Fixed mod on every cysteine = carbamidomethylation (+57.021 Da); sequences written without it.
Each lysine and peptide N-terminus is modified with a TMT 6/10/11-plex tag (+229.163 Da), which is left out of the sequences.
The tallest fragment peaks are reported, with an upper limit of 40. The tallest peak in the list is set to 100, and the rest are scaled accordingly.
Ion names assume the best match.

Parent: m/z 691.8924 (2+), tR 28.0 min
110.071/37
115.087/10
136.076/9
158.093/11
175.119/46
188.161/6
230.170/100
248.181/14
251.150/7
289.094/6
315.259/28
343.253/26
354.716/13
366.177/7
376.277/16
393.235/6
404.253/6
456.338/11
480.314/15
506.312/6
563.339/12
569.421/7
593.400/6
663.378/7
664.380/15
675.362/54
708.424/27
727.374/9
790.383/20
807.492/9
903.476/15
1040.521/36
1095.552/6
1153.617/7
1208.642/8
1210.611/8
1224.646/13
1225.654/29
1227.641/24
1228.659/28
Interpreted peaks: 110.071 imm(H) | 158.093 y1-NH3 | 175.119 y1 | 230.170 whole tag | 251.150 int. HL | 289.094 int. CQ | 315.259 a1 | 343.253 b1 | 354.716 b4 2+ | 366.177 int. HLD | 404.253 b5 2+ | 480.314 b2 | 593.400 b3 | 675.362 y5 | 708.424 b4 | 790.383 y6 | 807.492 b5 | 903.476 y7 | 1040.521 y8 | 1208.642 b8
Putative peptide: IHLDVCQLR (confident, 99%)
Mods: only the fixed ones; Elemental formula: C57[13C]4H104N17[15N]O16S; Calculated mass: 1381.7703 Da; Share of listed intensity explained: 66%; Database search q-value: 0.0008; Protein's organism: Homo sapiens; Measured neutral mass: 1381.770 Da; Residues whose order the peaks leave open: C6-L8

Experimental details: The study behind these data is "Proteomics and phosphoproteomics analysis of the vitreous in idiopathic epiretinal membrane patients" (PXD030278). Species: Homo sapiens. Conditions of this sample: material: vitreous humor. The proteins were cleaved with trypsin. Instrument: Orbitrap Exploris 480; fragmentation: HCD.